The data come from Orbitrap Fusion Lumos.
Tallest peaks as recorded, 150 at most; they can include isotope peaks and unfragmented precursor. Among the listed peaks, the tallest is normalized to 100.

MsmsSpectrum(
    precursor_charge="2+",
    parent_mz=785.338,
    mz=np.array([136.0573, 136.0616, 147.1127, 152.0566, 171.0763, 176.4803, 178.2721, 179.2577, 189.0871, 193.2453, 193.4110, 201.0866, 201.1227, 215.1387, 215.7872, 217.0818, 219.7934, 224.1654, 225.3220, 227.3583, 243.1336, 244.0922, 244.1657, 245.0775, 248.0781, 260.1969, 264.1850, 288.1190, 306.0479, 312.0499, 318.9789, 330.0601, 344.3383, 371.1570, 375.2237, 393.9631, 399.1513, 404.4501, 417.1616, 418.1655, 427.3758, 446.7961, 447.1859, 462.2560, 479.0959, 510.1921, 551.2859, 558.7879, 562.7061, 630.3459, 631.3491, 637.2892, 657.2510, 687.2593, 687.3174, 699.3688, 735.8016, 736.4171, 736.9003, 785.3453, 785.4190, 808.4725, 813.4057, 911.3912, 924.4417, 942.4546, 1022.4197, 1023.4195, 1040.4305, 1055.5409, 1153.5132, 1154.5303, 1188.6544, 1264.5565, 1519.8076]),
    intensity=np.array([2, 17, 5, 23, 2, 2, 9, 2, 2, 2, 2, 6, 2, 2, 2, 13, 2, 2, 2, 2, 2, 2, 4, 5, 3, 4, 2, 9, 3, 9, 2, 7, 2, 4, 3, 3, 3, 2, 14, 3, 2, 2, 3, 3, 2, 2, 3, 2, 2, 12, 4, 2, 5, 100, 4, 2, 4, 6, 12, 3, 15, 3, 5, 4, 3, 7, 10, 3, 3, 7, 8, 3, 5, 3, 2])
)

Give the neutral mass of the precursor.
1568.661 Da; that is (m/z − 1.00728) times 2.

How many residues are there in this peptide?
14 residues long.

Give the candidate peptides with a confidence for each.
TDAEIENS[Phospho]PASDLK
Probability: 99%

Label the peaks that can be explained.
147.1127 y1 +K, 260.1969 y2 +L, 375.2237 y3 +D, 462.2560 y4 +S, 630.3459 y6 +PA, 911.3912 y8 +NS[Phospho], 1040.4305 y9 +E, 1153.5132 y10 +I, 217.0818 b2 +TD, 288.1190 b3 +A, 417.1616 b4 +E, 699.3688 y7-H3PO4, 813.4057 y8-H3PO4, 942.4546 y9-H3PO4, 1022.4197 y9-H2O, 1055.5409 y10-H3PO4, 1264.5565 y11-H2O, 399.1513 b4-H2O, 189.0871 a2, 785.3453 precursor^2, 371.1570 internal PASD, 418.1655 b4 iso1, 631.3491 y6 iso1, 1023.4195 y9-H2O iso1, 1154.5303 y10 iso1

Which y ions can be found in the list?
y1, y2, y3, y4, y6, y8, y9 and y10.